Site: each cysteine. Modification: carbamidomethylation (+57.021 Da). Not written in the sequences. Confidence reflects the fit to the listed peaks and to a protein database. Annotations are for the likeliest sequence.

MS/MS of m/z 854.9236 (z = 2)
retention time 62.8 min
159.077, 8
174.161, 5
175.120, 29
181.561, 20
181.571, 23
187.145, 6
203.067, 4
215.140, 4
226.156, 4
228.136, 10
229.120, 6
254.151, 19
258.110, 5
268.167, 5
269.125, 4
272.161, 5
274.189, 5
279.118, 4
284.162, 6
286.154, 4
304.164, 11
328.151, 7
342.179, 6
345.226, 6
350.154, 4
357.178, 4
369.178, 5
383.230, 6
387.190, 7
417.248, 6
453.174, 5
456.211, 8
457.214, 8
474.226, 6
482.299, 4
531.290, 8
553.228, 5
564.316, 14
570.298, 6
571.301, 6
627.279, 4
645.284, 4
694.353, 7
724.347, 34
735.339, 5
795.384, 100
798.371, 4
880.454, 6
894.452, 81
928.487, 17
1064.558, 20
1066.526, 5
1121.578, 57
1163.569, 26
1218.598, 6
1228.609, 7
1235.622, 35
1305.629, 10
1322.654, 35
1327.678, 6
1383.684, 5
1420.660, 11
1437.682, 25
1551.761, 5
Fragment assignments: 175.120 (y1 +R), 304.164 (y2 +E), 417.248 (y3 +L), 564.316 (y4 +F), 724.347 (y5 +C), 795.384 (y6 +A), 894.452 (y7 +V), 1064.558 (y8 +K[Acetyl]), 1121.578 (y9 +G), 1235.622 (y10 +N), 1322.654 (y11 +S), 1437.682 (y12 +D), 159.077 (b2 +GT), 272.161 (b3 +L), 387.190 (b4 +D), 474.226 (b5 +S), 645.284 (b7 +NG), 286.154 (y2-H2O), 1218.598 (y10-NH3), 1305.629 (y11-NH3), 1420.660 (y12-NH3), 254.151 (b3-H2O), 369.178 (b4-H2O), 456.211 (b5-H2O), 627.279 (b7-H2O), 798.371 (b8-NH3), 187.145 (int TL-CO), 203.067 (int DS), 215.140 (int TL), 228.136 (int GK[Acetyl]), 229.120 (int LD), 342.179 (int NGK[Acetyl])
Ranked matches:
1. GTLDSNGK[Acetyl]VACFLER - very strong
Precursor error: +4.5 ppm | Intensity explained: 71% | Backbone bonds with an ion: 13 of 14 | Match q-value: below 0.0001 | Source protein: Mitochondrial import receptor subunit TOM40 (TOM40, P23644) | Position in protein: 316-330 | Species: Saccharomyces cerevisiae | Observed mass: 1707.833 Da

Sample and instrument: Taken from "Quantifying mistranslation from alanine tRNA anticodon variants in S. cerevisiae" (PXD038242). Sample: Saccharomyces cerevisiae. Sample details: material: cells; medium: medium lacking leucine and uracil. The digest was prepared with trypsin. Data were collected with HCD fragmentation on Orbitrap Eclipse.